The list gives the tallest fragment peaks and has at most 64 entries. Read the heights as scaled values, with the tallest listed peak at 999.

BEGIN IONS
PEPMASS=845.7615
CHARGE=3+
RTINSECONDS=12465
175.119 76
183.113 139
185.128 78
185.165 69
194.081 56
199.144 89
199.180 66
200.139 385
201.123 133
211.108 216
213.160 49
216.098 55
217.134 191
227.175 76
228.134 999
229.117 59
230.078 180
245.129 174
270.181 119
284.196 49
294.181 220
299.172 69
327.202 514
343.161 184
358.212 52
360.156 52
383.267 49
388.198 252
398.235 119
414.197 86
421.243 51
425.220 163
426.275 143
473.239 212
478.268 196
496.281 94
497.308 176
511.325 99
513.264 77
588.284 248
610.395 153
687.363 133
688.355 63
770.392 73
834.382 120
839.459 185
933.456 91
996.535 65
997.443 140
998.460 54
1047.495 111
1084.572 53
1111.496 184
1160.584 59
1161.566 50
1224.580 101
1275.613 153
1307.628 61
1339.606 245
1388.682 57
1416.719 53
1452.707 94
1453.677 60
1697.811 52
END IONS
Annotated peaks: 294.181 -> y2, 425.220 -> y3, 588.284 -> y4, 687.363 -> y5, 834.382 -> y6, 997.443 -> y7, 1111.496 -> y8, 1224.580 -> y9, 1339.606 -> y10, 1452.707 -> y11, 228.134 -> b2, 327.202 -> b3, 426.275 -> b4, 497.308 -> b5, 610.395 -> b6, 839.459 -> b8, 770.392 -> y6-CH4SO, 933.456 -> y7-CH4SO, 1047.495 -> y8-CH4SO, 1160.584 -> y9-CH4SO, 1275.613 -> y10-CH4SO, 211.108 -> b2-NH3, 200.139 -> a2, 185.128 -> int AI, 199.144 -> int VV, 201.123 -> int ID-CO, 217.134 -> int PF-CO, 229.117 -> int ID, 230.078 -> int ND, 245.129 -> int PF, 270.181 -> int VVA, 284.196 -> int VAI, 299.172 -> int AIN, 343.161 -> int IND, 358.212 -> int PFI, 360.156 -> int DPF, 383.267 -> int VVAI, 414.197 -> int AIND, 473.239 -> int DPFI
Candidates, best first:
- VQVVAINDPFIDLNYM(ox)VYMFK 99%
PTMs: oxidation on M16
Formula: C119H179N25O32S2
Monoisotopic mass: 2534.2589 Da
Explained intensity: 77%
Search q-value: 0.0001
Observed mass: 2534.263 Da

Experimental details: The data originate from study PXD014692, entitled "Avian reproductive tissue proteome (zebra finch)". The biological source of the sample is Taeniopygia guttata. Sample conditions: run type: fraction series; extract: RIPA buffer protein extract, SDS-PAGE in-gel tryptic digest. Protease used: trypsin. Instrument used: Q Exactive. Fragmentation used: HCD.